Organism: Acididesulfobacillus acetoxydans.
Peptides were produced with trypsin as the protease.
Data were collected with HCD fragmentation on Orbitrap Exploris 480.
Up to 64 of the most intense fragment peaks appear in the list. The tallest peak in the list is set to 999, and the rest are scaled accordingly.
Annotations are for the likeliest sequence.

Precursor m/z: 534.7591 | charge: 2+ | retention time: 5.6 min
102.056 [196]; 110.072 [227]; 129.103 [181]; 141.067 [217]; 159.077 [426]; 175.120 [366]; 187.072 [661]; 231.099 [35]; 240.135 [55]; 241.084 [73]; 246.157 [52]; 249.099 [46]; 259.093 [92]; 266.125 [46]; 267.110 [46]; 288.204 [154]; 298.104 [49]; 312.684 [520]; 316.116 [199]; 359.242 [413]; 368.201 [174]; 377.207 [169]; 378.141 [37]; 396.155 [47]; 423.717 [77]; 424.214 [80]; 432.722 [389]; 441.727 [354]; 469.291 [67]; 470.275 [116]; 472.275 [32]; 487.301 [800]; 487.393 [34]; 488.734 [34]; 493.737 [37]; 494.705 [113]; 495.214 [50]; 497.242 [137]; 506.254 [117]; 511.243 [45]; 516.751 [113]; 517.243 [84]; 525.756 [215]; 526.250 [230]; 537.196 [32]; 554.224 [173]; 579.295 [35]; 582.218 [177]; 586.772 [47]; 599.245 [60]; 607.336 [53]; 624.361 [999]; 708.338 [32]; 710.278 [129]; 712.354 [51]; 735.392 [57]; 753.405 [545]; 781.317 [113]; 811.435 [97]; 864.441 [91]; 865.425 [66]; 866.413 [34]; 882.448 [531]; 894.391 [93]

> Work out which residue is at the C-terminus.
It is arginine (R).

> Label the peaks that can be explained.
175.12,y1
288.20,y2
359.24,y3
487.30,y4
624.36,y5
312.68,y5^2+
753.41,y6
377.21,y6^2+
882.45,y7
441.73,y7^2+
506.25,y8^2+
187.07,b2
316.12,b3
582.22,b5
710.28,b6
781.32,b7
469.29,y4-H2O
470.28,y4-NH3
607.34,y5-NH3
735.39,y6-H2O
368.20,y6-H2O^2+
864.44,y7-H2O
865.43,y7-NH3
432.72,y7-H2O^2+
497.24,y8-H2O^2+
298.10,b3-H2O
159.08,a2
554.22,a5
525.76,precursor-H2O^2+
526.25,precursor-NH3^2+
231.10,int. EE-CO
241.08,int. EE-H2O
249.10,int. EH-H2O
259.09,int. EE
266.13,int. HQ
267.11,int. EH
378.14,int. EEH-H2O
396.16,int. EEH
102.06,imm(E)
110.07,imm(H)

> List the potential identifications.
GEEEHQALR - confident, 99%

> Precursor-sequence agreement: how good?
Using the theoretical m/z of 534.7571, one obtains an error of +3.8 ppm.

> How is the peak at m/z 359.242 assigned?
At m/z 359.242: y3, corresponding to the last 3 residues (ALR), charge 1+.